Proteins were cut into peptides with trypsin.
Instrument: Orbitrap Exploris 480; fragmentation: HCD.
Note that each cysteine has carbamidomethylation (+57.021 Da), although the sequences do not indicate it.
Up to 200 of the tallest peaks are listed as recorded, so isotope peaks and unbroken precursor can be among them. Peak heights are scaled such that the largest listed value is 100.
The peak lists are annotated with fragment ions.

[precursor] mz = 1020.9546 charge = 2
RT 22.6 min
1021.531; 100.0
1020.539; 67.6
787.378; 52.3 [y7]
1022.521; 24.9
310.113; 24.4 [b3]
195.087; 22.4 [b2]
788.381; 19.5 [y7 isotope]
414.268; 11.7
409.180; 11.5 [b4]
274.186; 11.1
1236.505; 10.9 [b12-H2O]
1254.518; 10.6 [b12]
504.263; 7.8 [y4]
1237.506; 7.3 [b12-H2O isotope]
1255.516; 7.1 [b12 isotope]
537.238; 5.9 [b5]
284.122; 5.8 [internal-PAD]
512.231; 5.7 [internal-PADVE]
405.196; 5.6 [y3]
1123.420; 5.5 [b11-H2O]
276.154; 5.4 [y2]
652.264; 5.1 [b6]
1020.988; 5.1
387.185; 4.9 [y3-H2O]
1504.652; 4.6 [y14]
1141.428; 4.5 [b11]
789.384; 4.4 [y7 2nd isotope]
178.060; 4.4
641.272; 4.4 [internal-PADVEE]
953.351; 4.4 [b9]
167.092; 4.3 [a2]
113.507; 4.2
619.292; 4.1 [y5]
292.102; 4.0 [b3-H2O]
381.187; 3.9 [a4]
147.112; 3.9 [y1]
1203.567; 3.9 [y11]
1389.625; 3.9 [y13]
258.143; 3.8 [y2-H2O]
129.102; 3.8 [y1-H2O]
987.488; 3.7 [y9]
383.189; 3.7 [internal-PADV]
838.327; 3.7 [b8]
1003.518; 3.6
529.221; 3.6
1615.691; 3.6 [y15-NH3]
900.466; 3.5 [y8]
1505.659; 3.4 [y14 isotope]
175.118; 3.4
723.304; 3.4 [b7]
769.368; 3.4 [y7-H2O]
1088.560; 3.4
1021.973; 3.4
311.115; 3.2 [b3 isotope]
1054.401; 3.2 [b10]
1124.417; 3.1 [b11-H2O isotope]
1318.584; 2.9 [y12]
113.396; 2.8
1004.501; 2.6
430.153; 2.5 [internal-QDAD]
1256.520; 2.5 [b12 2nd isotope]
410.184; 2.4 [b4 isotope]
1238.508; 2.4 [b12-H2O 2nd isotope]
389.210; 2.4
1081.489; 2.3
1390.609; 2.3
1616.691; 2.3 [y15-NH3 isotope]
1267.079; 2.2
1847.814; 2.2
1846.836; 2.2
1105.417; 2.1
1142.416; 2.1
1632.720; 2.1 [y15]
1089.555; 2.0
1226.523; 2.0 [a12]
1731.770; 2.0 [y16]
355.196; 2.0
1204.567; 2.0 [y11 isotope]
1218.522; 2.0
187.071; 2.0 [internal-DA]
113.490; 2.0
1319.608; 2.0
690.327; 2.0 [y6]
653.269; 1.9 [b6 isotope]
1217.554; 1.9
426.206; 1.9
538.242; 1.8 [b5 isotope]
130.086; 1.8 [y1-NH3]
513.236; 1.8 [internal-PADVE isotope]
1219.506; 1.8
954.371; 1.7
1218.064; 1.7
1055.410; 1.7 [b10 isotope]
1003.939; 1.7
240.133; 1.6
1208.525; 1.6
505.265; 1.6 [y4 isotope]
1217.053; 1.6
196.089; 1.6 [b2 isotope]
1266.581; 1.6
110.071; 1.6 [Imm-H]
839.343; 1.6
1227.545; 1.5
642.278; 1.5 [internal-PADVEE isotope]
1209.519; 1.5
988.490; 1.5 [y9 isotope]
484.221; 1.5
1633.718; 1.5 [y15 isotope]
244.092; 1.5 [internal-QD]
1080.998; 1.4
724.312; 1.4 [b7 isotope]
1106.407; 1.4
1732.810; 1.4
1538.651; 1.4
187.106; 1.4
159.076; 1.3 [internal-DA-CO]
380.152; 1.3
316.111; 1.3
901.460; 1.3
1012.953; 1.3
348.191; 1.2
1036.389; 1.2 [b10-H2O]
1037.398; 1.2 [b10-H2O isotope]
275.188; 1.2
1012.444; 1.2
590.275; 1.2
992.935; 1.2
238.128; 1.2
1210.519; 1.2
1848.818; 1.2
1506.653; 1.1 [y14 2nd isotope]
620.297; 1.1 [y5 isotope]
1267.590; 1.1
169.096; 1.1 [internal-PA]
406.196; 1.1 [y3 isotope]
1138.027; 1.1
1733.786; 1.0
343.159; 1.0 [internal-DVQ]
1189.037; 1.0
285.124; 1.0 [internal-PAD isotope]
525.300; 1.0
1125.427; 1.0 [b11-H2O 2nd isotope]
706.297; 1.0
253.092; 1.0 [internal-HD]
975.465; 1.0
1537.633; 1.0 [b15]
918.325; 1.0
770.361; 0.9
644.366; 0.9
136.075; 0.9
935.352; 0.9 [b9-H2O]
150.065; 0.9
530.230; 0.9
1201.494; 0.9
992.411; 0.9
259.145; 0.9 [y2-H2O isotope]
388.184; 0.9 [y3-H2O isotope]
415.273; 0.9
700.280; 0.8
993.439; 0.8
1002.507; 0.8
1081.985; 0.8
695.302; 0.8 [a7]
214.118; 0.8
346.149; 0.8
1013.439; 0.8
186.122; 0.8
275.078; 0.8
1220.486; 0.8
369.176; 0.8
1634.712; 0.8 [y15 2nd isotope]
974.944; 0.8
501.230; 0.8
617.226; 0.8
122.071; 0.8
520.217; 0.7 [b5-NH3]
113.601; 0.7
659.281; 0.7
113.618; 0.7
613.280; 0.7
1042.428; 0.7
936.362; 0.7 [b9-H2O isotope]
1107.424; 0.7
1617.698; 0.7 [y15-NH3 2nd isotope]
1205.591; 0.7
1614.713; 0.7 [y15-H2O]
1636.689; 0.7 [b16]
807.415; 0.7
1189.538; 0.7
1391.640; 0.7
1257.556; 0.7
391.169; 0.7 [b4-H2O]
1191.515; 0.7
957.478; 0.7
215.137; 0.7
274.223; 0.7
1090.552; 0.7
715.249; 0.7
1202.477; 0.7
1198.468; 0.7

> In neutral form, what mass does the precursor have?
2039.895 Da, which is the difference m/z − 1.00728 multiplied by 2.

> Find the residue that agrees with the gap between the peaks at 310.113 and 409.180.
The match is valine (V): gap 99.067, residue mass 99.068.

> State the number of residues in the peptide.
Number of residues: 19.

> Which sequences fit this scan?
#1 GHDVQDADDTSIPADVEEK, 99%